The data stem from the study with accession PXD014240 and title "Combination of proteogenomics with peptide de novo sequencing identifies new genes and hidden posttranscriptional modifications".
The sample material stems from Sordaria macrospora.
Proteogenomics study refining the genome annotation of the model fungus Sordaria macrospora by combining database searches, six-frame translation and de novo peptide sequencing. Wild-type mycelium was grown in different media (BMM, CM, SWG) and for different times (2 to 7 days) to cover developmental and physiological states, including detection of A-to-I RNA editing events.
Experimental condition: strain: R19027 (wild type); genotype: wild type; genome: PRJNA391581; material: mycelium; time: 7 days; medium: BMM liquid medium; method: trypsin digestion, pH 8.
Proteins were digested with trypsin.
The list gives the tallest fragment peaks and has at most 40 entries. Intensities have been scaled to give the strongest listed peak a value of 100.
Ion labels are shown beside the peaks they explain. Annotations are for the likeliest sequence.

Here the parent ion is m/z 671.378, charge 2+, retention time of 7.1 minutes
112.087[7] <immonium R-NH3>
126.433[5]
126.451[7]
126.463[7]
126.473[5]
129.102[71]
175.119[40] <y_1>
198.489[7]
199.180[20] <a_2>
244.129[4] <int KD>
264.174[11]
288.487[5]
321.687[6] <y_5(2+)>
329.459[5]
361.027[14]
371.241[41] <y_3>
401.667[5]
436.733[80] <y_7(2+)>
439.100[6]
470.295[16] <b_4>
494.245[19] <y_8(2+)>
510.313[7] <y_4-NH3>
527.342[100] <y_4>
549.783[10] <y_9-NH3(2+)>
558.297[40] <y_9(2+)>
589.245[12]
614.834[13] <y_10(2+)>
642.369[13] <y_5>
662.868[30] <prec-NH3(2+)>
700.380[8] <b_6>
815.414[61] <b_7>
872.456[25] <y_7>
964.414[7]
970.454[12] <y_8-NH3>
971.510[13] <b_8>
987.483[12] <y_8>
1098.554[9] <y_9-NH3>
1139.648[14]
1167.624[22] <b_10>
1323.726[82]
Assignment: LLKDTEDRPVR
Posterior probability: 99%
Alternatives: none
PTMs: none
Bond coverage: 8 of 10
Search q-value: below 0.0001
Source protein: Tetrapyrrole biosynthesis uroporphyrinogen III synthase domain-containing protein (SMACR_03490, A0A8S8ZJ85)
Organism: Sordaria macrospora
Order taken from the database: T5-E6, P9-V10